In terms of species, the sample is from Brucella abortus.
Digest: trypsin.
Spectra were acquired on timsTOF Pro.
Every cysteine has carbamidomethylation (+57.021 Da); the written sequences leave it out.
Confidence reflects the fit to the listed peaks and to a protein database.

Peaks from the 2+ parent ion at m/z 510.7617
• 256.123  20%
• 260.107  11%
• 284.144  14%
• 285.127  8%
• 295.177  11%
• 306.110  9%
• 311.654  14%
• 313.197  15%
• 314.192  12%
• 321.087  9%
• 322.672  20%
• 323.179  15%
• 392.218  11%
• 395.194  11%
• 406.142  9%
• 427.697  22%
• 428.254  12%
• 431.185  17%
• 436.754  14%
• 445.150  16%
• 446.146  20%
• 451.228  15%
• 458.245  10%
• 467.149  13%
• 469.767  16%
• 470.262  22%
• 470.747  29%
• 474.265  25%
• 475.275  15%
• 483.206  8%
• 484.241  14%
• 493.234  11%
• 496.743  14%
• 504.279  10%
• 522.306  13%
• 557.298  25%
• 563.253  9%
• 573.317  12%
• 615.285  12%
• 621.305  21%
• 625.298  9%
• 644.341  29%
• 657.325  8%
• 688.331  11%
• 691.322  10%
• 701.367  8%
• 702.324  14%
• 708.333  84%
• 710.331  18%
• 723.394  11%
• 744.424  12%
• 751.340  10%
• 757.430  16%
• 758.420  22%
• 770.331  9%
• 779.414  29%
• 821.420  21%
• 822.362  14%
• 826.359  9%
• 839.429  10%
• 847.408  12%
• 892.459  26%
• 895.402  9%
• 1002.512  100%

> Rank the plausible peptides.
QAISM[+15.9949]AIDR (0.99)

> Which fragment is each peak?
{"295.177": "b3-H2O+", "474.265": "y4+", "621.305": "y5+", "644.341": "y6-CH4SO+", "691.322": "y6-NH3+", "708.333": "y6+", "821.420": "y7+", "892.459": "y8+"}